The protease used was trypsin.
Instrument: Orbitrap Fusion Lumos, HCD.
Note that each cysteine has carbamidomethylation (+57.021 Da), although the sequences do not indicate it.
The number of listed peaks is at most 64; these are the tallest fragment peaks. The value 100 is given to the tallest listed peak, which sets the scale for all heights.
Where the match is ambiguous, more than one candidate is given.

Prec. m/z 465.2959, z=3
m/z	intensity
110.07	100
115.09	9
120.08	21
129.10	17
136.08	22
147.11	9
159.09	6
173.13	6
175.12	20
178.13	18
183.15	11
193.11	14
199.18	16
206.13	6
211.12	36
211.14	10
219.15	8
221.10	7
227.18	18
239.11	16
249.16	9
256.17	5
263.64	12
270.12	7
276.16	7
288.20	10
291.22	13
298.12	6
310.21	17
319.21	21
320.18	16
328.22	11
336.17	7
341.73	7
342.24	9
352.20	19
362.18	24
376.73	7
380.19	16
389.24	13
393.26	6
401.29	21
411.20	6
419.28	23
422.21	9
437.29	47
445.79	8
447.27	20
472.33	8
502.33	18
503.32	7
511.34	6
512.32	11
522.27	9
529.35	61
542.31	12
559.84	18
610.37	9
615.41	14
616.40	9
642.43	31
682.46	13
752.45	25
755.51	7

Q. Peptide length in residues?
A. The peptide is 11 residues long.

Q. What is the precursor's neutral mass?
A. The calculation (m/z − 1.00728) × 3 returns 1392.866 Da.

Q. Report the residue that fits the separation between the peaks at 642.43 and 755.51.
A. The distance between the peaks is 113.08, which fits the residue mass of leucine or isoleucine (L/I), 113.08.

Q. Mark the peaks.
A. y1 +R at 175.12, y2 +L at 288.20, y3 +L at 401.29, y4 +Q at 529.35, y5 +I at 642.43, y6 +L at 755.51, b4 at 542.31, b5 2+ +P at 320.18, b6 +L at 752.45, b6 2+ at 376.73, y4-H2O at 511.34, y4-NH3 at 512.32, imm H at 110.07, imm Y at 136.08

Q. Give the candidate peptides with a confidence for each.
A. KHYLPLIQLLR (prob. 99%)

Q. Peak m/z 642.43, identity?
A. That's y5 at m/z 642.43, in other words the last 5 residues (IQLLR), charge 1+.

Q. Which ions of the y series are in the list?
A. y1, y2, y3, y4, y5 and y6.

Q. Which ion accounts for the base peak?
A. mz=110.07; ion=imm H; description=the immonium ion of histidine

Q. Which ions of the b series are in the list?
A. b4, b5 and b6.